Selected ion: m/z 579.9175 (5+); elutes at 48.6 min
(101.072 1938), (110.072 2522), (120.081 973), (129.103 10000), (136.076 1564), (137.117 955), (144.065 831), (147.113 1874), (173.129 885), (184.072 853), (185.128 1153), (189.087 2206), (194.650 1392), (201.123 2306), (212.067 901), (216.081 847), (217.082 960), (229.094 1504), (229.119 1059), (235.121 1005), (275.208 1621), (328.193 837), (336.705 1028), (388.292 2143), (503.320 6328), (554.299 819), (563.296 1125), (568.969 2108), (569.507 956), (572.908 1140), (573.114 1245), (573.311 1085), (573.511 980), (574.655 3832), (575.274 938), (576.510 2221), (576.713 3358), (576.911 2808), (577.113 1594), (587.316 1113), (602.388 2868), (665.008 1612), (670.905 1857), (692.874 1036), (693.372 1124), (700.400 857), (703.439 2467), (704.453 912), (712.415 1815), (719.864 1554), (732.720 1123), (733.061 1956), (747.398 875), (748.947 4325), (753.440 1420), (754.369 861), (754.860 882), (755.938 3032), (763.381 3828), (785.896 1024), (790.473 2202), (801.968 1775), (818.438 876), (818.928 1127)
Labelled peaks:
147.113	y1 +K
275.208	y2 +K
388.292	y3 +L
194.650	y3++
503.320	y4 +D
602.388	y5 +V
703.439	y6 +T
790.473	y7 +S
732.720	y18+++
554.299	y23^5
129.103	b2++ +KK
587.316	b5 +DSQ
700.400	b6 +I
818.928	b13++
665.008	b16+++ +QID
576.510	p-NH3^5
101.072	imm. Q
136.076	imm. Y
576.713	p-NH3^5 isotope
576.911	p-NH3^5 2nd isotope
577.113	p-NH3^5 3rd isotope
733.061	y18+++ isotope
Possible peptides:
* KKDSQIC(+57.02)ELKYDKQIDLSTVDLKK 0.99
Modified residues: carbamidomethylation on C7
Chemical formula: C126H215N33O42S
Precursor error: +3.0 ppm
Matched intensity: 46%
Bond coverage: 13 of 23
Source protein: Mesencephalic astrocyte-derived neurotrophic factor (MANF, P55145)
Taxon: Homo sapiens
Residues the ladder does not order: D3-Q5, C7-K13, Q14-D16

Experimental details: Sample: Homo sapiens. The enzyme used for digestion was trypsin. The experiment used HCD for fragmentation.